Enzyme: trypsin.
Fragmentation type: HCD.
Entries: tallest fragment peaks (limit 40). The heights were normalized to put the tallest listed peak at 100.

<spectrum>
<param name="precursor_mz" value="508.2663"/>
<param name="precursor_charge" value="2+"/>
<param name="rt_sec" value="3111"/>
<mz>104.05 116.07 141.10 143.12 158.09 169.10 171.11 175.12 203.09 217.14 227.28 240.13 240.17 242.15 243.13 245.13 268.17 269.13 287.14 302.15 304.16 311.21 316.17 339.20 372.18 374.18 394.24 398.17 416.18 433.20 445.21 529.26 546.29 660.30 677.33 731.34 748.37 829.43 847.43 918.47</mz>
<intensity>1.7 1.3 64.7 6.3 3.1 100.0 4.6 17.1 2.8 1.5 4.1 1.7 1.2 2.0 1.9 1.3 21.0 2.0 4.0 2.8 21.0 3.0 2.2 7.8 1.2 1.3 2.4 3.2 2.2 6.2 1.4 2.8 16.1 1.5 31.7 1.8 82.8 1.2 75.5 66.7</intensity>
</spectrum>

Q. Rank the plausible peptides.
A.
- PAVAMLEER: confident

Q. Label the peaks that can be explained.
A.
  104.05 Imm-M
  141.10 a2
  143.12 internal AV-CO
  158.09 y1-NH3
  169.10 b2
  171.11 internal AV
  175.12 y1
  203.09 internal AM
  217.14 internal ML-CO
  240.17 a3
  242.15 internal AVA
  243.13 internal LE
  245.13 internal ML
  268.17 b3
  287.14 y2-NH3
  302.15 internal VAM
  304.16 y2
  311.21 a4
  316.17 internal AML
  339.20 b4
  372.18 internal LEE
  374.18 internal MLE
  416.18 y3-NH3
  433.20 y3
  445.21 internal AMLE
  529.26 y4-NH3
  546.29 y4
  660.30 y5-NH3
  677.33 y5
  731.34 y6-NH3
  748.37 y6
  829.43 y7-H2O
  847.43 y7
  918.47 y8

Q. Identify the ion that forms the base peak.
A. The annotation at m/z 169.10 is b2, which stands for the first 2 residues (PA), charge 1+.

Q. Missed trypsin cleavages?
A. The peptide contains none.